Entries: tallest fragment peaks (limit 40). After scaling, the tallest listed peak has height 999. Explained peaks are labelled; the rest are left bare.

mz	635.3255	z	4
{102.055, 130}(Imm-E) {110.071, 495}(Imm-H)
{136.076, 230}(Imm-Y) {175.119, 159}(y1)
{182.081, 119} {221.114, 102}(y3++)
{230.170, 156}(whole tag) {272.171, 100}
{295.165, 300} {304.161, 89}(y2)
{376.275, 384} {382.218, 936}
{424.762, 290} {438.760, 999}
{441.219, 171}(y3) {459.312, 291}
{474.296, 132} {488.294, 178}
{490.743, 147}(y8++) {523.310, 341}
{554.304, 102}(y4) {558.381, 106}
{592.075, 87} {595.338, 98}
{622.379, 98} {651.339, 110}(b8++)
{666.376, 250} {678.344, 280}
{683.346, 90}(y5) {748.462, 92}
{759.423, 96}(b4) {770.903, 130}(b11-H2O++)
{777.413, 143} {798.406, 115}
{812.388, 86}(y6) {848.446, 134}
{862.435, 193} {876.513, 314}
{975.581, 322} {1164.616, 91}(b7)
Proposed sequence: [TMT6plex]-LWETYLEHVGTPAEELHER
Assignment confidence: very strong, 99%
Modified residues: a TMT 6/10/11-plex tag on the N-terminus; Chemical formula: C112[13C]4H173N28[15N]O35; Theoretical neutral mass: 2537.2753 Da; Mass error: -1.0 ppm; Intensity explained: 27%; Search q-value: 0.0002; Observed mass: 2537.273 Da; Order not shown by the fragments: L1-T4, Y5-E7, V9-T11, P12-A13

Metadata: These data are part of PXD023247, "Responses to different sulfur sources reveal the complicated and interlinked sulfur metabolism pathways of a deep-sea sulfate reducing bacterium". organism=Oceanidesulfovibrio marinus. Sample conditions: run type: fraction series; strain: CS1; material: cells. Enzymatic digestion was performed using trypsin. Run on Q Exactive Plus, fragmented with HCD.